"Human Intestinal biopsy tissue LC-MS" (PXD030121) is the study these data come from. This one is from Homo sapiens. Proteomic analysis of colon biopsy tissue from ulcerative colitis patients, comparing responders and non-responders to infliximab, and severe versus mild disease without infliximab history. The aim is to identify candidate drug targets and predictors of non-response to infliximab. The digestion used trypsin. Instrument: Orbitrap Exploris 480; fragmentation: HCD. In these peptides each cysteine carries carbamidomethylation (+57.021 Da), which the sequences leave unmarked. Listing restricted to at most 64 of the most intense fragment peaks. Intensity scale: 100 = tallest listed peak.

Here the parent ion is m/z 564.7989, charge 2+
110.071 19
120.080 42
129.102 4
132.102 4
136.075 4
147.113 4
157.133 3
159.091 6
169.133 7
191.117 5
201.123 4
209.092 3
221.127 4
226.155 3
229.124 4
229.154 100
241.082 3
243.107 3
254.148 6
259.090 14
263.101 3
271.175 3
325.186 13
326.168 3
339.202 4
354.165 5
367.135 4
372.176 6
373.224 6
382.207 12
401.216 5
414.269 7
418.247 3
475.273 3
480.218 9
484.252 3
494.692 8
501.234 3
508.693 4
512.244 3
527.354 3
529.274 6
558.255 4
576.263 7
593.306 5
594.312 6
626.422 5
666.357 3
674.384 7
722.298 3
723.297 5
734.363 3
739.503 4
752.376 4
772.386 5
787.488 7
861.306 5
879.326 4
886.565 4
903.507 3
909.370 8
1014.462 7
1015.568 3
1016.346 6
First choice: EEIFGPVQPL
Conf.: 95%
Chemical formula: C53H81N11O16
Theoretical neutral mass: 1127.5863 Da
Error: -2.7 ppm
Share of listed intensity explained: 50%
Bonds covered: 6 of 9
Neutral mass: 1127.583 Da
Residues whose order the peaks leave open: F4-G5, P6-V7
Assignments:
m/z 120.080: imm. F
m/z 132.102: y1
m/z 229.154: y2
m/z 241.082: b2-H2O
m/z 254.148: int. GPV
m/z 259.090: b2
m/z 325.186: int. PVQ
m/z 339.202: y3-H2O
m/z 354.165: b3-H2O
m/z 372.176: b3
m/z 382.207: int. GPVQ
m/z 401.216: int. FGPV
m/z 501.234: b4-H2O
m/z 558.255: b5-H2O
m/z 576.263: b5
m/z 772.386: b7